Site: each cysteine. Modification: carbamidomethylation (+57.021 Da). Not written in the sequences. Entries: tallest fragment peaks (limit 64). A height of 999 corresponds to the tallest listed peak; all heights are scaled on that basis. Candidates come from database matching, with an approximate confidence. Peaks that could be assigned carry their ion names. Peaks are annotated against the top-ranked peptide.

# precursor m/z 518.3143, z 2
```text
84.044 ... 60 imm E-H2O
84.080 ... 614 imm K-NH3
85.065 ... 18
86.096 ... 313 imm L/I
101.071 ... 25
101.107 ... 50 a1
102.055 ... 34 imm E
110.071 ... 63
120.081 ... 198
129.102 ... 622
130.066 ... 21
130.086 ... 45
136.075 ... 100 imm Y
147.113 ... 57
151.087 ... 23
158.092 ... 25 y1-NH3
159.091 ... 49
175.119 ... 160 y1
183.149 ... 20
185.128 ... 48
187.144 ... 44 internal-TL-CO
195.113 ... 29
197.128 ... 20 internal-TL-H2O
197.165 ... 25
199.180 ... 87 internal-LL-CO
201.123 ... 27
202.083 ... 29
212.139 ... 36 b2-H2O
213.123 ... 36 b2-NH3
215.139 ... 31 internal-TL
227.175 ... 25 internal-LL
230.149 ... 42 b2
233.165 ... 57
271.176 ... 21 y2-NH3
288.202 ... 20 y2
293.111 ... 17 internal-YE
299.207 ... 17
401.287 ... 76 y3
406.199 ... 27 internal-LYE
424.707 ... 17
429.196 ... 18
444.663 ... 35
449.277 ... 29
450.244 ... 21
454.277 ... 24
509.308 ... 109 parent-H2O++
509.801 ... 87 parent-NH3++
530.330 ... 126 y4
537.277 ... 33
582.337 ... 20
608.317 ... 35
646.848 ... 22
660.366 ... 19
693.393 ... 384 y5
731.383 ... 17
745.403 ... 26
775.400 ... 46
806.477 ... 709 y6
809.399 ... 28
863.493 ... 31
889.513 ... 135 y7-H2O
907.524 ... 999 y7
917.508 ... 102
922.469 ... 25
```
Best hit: KTLYELLR [99%]
Molecular formula: C48H82N12O13; Theoretical neutral mass: 1034.6124 Da; Mass error: +1.6 ppm; Intensity explained: 70%; Backbone bonds with an ion: 7 of 7; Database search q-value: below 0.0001; Source protein: DnaJ domain-containing protein (TGME49_315690, A0A125YK84); Protein positions: 20-27

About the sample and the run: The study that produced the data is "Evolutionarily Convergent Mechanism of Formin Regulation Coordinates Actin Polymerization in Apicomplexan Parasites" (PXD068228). The sample derives from Toxoplasma gondii ME49. Experimental condition: strain: ME49; extract: in-gel tryptic digest. Enzymatic digestion was performed using trypsin. Acquisition was done on Orbitrap Eclipse.